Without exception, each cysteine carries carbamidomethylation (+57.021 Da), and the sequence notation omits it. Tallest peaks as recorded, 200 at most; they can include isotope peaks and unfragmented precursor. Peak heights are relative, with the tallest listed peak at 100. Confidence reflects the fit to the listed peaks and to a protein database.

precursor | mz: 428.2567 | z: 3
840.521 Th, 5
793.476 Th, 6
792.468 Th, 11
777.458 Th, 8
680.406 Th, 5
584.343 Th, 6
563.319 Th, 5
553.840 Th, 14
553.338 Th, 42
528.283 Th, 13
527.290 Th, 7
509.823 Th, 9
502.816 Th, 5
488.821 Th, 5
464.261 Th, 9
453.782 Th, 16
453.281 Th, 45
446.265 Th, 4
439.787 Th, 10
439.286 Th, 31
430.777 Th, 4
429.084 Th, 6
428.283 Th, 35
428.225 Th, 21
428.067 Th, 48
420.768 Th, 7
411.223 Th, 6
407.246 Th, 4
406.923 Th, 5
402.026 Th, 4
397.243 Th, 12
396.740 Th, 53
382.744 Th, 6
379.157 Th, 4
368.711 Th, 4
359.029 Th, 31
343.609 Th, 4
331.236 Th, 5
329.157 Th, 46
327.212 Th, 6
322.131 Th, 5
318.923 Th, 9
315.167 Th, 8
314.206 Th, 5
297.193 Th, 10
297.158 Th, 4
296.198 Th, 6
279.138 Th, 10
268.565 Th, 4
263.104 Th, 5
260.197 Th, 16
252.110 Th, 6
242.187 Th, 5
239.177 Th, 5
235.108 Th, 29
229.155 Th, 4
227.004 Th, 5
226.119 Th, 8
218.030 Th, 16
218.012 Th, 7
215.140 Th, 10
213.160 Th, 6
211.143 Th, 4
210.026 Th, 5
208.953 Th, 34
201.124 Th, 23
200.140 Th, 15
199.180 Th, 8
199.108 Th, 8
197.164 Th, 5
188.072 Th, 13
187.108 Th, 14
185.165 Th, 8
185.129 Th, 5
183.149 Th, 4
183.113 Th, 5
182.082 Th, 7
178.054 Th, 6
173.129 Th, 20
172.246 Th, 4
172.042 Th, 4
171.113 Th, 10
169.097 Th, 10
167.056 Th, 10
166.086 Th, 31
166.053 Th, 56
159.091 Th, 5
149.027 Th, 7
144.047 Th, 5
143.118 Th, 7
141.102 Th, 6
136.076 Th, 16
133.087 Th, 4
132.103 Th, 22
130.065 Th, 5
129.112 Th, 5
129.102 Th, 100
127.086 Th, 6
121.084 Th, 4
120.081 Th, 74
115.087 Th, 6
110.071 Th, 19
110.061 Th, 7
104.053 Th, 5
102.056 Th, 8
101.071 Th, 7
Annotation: 166.053 is y1+; 279.138 is y2+; 201.124 is b2+; 314.206 is b3+; 792.468 is b7+; 396.740 is b7++; 453.281 is b8++; 502.816 is b9++; 102.056 is y1-CH4SO+; 215.140 is y2-CH4SO+; 777.458 is y7-CH4SO+; 183.113 is b2-H2O+; 296.198 is b3-H2O+; 173.129 is a2+; 406.923 is precursor-CH4SO+++; 428.283 is int SIKV; 464.261 is int VHNI; 104.053 is immonium M; 110.071 is immonium H; 167.056 is y1+ M+1; 397.243 is b7++ M+1; 453.782 is b8++ M+1; 793.476 is b7+ M+1
ID: ISIKVHNIVLM(ox)
Est. probability: 99%
Calculated monoisotopic mass: 1281.7479 Da | Error: +0.3 ppm | Share of listed intensity explained: 28% | Cleavages seen: 6 of 10 | Protein's organism: Homo sapiens | Precursor neutral mass: 1281.748 Da | Peptide ends: one end was not made by the enzyme | Stretches of unproven order: I1-S2, K4-N7

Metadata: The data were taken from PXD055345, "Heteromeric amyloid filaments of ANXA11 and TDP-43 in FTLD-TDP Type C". The sample analysed here came from Homo sapiens. Recorded for this sample: material: prefrontal cortex, sarkosyl-insoluble filament extract; clinical group: FTLD-TDP type C; extract: sarkosyl-insoluble, chymotrypsin digest; fraction: 3. The peptides result from digestion with chymotrypsin. Recorded with HCD fragmentation (instrument: Q Exactive Plus).